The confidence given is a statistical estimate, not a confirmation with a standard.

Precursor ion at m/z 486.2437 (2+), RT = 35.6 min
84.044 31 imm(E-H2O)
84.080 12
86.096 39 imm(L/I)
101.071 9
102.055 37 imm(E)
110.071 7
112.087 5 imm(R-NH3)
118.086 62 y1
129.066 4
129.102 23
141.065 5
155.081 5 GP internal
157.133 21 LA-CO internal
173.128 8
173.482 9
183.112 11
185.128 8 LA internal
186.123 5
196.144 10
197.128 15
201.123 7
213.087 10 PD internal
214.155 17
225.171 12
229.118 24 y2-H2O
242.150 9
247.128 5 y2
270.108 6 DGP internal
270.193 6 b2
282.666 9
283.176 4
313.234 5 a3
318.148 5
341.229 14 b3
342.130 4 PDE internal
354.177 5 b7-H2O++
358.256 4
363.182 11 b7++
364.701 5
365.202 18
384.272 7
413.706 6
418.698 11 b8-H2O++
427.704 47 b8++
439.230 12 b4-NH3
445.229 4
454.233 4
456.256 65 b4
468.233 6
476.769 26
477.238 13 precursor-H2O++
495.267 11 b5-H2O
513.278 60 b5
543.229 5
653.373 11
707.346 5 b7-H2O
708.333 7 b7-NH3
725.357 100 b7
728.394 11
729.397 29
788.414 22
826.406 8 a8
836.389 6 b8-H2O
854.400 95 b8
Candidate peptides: {"RLADGPDEV": "99%"}
Formula: C40H66N12O16
Intensity explained: 68%
Bond coverage: 6 of 8
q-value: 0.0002
Protein's organism: Homo sapiens
Observed mass: 970.473 Da
Residues the ladder does not order: R1-L2, P6-D7

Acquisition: Organism of origin: Homo sapiens. Sample conditions: run type: fraction series; strain: SK-N-MC expressing HLA-A*02:01; material: cells; health: Ewing sarcoma; treatment: interferon gamma; dose: 100 IU/mL; time: 24 h; extract: HLA class I peptides (bb7.2 immunoprecipitation); fraction: 2. Protease: none. MS2 spectra: HCD, acquired on Orbitrap Fusion.